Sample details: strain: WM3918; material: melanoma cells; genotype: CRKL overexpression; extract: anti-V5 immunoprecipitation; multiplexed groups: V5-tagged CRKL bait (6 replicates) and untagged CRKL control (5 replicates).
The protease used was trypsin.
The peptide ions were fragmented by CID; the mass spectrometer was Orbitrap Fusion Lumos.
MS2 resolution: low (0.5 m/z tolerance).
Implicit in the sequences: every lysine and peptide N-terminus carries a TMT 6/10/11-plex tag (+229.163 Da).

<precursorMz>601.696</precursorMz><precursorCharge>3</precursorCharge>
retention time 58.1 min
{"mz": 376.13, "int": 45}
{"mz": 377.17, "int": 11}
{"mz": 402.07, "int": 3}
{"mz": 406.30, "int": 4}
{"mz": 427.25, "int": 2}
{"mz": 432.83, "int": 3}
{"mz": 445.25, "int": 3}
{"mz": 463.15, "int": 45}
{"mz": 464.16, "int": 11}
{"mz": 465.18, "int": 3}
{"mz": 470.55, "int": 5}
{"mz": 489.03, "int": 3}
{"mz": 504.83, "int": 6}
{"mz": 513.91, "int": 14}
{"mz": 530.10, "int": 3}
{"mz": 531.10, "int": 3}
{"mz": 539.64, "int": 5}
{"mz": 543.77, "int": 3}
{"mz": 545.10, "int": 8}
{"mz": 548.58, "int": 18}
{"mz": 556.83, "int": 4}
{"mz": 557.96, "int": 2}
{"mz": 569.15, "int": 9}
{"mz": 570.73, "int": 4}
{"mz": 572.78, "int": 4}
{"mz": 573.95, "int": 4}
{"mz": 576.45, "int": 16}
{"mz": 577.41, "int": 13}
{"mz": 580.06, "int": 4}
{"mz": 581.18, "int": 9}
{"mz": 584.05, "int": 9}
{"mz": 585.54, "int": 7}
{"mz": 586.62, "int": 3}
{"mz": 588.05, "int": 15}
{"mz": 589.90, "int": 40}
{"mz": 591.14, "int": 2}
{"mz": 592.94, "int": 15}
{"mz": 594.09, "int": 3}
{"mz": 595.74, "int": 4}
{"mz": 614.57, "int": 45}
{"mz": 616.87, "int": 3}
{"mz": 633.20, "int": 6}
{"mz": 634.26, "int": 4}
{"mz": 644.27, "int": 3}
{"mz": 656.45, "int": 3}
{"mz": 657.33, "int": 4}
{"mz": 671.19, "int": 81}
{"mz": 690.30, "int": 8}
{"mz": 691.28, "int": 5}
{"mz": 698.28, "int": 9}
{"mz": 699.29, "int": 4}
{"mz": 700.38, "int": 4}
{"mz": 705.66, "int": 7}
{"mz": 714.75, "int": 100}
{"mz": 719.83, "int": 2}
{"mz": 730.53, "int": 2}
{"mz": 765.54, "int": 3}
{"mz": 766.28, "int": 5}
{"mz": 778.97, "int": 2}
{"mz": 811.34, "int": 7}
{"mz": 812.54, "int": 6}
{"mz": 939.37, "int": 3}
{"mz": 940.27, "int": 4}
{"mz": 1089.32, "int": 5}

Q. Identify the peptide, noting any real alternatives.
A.
1. QQIVIQSSGGLSK (confident)

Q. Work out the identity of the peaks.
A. 376.13 [y1 +K] | 463.15 [y2 +S] | 633.20 [y4 +GL] | 690.30 [y5 +G] | 698.28 [b4] | 811.34 [b5 +I] | 939.37 [b6 +Q] | 513.91 [b7++ +S] | 614.57 [b10++ +SGG] | 671.19 [b11++ +L] | 714.75 [b12++ +S] | 581.18 [b3-H2O] | 576.45 [y3 or b9-H2O++] | 377.17 [y1 13C] | 464.16 [y2 13C] | 691.28 [y5 13C] | 699.29 [b4 13C]

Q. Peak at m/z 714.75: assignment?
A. mz=714.75; ion=b12++; description=the first 12 residues (QQIVIQSSGGLS), charge 2+

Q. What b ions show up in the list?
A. b4, b5, b6, b7, b10, b11 and b12.

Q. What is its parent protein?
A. Stress-70 protein, mitochondrial (HSPA9, P38646), residues 543 to 555.

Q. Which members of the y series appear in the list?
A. y1, y2, y4 and y5.